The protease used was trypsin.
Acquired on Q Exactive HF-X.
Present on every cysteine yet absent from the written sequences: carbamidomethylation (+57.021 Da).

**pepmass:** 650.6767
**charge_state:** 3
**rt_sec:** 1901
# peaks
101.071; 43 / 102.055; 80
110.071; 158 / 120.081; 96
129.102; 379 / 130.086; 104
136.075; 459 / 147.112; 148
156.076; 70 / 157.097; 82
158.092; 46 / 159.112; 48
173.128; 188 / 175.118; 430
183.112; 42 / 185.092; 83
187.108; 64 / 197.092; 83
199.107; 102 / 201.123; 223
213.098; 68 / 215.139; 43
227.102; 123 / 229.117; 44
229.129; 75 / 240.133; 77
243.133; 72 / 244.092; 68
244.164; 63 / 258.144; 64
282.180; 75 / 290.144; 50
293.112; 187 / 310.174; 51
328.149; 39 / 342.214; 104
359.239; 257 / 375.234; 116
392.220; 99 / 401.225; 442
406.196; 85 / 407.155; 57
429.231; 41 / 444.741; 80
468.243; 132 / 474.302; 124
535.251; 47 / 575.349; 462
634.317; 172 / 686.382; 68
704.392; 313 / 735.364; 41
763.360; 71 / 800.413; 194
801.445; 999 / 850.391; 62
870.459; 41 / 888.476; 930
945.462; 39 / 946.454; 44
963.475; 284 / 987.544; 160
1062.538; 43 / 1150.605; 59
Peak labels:
175.118: y(1) +R
375.234: y(3) +TV
474.302: y(4) +V
575.349: y(5) +T
704.392: y(6) +E
801.445: y(7) +P
401.225: y(7)++
888.476: y(8) +S
444.741: y(8)++
987.544: y(9) +V
1150.605: y(10) +Y
201.123: b(2) +LS
429.231: b(4) +VE
800.413: b(7) +KDQ
963.475: b(8) +Y
1062.538: b(9) +V
158.092: y(1)-NH3
686.382: y(6)-H2O
392.220: y(7)-H2O++
870.459: y(8)-H2O
183.112: b(2)-H2O
282.180: b(3)-H2O
945.462: b(8)-H2O
946.454: b(8)-NH3
173.128: a(2)
157.097: internal SP-CO
159.112: internal SV-CO
185.092: internal SP
187.108: internal SV
199.107: internal PE-CO
227.102: internal PE
229.117: internal VE
240.133: internal EK-H2O
244.092: internal DQ
258.144: internal EK
328.149: internal PET
407.155: internal DQY
535.251: internal KDQY
101.071: immonium Q
102.055: immonium E
136.075: immonium Y
Match: LSVEKDQYVSPETVTVR (firm, 99%)
Chemical formula: C85H140N22O30 | Calculated monoisotopic mass: 1949.0106 Da | Bond coverage: 11 of 16 | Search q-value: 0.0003 | Neutral mass: 1949.008 Da | Residues the ladder does not order: L1-S2, V3-E4, K5-Q7, T15-V16